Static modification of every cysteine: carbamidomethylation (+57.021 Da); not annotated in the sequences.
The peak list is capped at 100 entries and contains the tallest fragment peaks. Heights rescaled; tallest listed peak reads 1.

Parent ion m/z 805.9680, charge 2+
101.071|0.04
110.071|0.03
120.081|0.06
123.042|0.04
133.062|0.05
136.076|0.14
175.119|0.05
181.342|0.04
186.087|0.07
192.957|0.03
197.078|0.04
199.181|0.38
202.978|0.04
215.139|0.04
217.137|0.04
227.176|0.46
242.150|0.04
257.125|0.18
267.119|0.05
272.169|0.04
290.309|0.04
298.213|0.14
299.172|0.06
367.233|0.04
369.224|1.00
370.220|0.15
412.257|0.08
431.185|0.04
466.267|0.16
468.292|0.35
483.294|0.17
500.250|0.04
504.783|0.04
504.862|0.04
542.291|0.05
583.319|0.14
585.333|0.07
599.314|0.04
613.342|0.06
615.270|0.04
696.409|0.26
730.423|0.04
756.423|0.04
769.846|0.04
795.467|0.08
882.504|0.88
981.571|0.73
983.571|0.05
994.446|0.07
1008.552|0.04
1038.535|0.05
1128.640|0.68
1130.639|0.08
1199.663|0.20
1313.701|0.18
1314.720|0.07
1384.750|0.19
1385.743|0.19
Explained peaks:
y1 +R 175.119
y2 +P 272.169
y3 +P 369.224
y4 +V 468.292
y5 +D 583.319
y6 +L 696.409
y7 +V 795.467
y8 +S 882.504
y9 +V 981.571
y10 +F 1128.640
y11 +A 1199.663
y12 +N 1313.701
y13 +A 1384.750
b2 +LL 227.176
b3 +A 298.213
b4 +N 412.257
b5 +A 483.294
b5-17 466.267
b6-17 613.342
a2 199.181
int. AN 186.087
int. ANA 257.125
int. LAN 299.172
F immonium 120.081
y13+i 1385.743
Candidate peptides:
* LLANAFVSVLDVPPR	99%
Mods: none
Formula: C75H123N19O20
Error: +1.4 ppm
Matched intensity: 80%
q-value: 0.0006
Protein: Neurofascin (Nfasc, P97685)
Residues: 417-431
Termini: one end was not made by the enzyme

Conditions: The origin of the sample is Rattus norvegicus. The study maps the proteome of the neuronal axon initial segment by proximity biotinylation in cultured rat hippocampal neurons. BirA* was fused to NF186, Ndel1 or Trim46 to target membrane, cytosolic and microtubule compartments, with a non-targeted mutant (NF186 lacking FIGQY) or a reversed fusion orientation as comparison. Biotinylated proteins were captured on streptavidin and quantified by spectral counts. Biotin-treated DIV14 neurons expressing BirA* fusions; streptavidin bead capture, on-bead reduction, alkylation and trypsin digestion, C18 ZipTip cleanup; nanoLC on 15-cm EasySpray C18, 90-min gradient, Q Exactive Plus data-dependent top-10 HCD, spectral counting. Conditions of this sample: strain: Sprague-Dawley; material: primary hippocampal neurons; extract: streptavidin pull-down of biotinylated proteins. enzyme=trypsin. For these spectra the fragmentation method was HCD.